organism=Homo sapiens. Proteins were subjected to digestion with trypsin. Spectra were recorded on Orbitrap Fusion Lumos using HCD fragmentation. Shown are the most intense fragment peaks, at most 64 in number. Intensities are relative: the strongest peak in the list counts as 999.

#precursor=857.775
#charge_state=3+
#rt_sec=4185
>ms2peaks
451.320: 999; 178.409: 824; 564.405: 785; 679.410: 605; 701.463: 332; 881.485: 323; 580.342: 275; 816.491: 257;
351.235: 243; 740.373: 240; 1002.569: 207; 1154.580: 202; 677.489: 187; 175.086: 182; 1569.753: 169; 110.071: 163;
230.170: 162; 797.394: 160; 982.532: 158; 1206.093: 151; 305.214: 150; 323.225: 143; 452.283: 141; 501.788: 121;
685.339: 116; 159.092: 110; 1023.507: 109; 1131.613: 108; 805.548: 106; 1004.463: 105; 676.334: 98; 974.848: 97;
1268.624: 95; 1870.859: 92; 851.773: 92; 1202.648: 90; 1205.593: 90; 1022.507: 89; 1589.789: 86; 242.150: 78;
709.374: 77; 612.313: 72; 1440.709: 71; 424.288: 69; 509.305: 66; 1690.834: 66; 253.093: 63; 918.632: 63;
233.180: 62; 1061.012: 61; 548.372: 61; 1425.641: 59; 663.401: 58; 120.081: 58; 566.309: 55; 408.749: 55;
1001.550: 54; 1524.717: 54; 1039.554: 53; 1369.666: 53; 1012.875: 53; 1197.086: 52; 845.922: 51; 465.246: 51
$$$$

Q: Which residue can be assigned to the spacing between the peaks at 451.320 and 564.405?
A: A residue mass of 113.084, that of leucine or isoleucine (L/I), matches the observed gap of 113.085.

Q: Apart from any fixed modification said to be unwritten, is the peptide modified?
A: Yes. Present: a TMTpro tag on the N-terminus, oxidation on W5 and a TMTpro tag on K17.

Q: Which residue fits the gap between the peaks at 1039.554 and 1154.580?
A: The step is 115.026; aspartate (D) has residue mass 115.027 and matches it.

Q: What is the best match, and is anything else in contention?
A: (+304.21)-FGAVW(+15.99)TGDNTAEWDHLK(+304.21)
ID confidence: probable

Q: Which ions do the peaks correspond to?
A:
| m/z | ion |
|---|---|
| 451.320 | y1 |
| 564.405 | y2 |
| 679.410 | b4 |
| 701.463 | y3 |
| 881.485 | b5 |
| 580.342 | b3 |
| 816.491 | y4 |
| 351.235 | y3 2+ |
| 1002.569 | y5 |
| 1154.580 | b8 |
| 1569.753 | b12 |
| 110.071 | immonium H |
| 982.532 | b6 |
| 305.214 | whole tag |
| 452.283 | b1 |
| 501.788 | y5 2+ |
| 159.092 | immonium W |
| 1023.507 | y15-NH3 2+ |
| 1131.613 | y6 |
| 1004.463 | b15 2+ |
| 1268.624 | b9 |
| 1870.859 | b14 |
| 851.773 | precursor-H2O 3+ |
| 1202.648 | y7 |
| 1589.789 | y11 |
| 709.374 | y9 2+ |
| 1440.709 | b11 |
| 424.288 | a1 |
| 509.305 | b2 |
| 1690.834 | y12 |
| 253.093 | DH internal |
| 1061.012 | b16 2+ |
| 120.081 | immonium F |
| 566.309 | y6 2+ |
| 408.749 | y4 2+ |
| 1039.554 | b7 |
| 1369.666 | b10 |
| 845.922 | y12 2+ |

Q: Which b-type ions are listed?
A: b1, b2, b3, b4, b5, b6, b7, b8, b9, b10, b11, b12, b14, b15 and b16.

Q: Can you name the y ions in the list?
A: y1, y2, y3, y4, y5, y6, y7, y9, y11 and y12.

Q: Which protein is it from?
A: Neutral alpha-glucosidase AB (GANAB, Q14697), residues 611 to 627.

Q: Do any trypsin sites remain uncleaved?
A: No missed cleavages.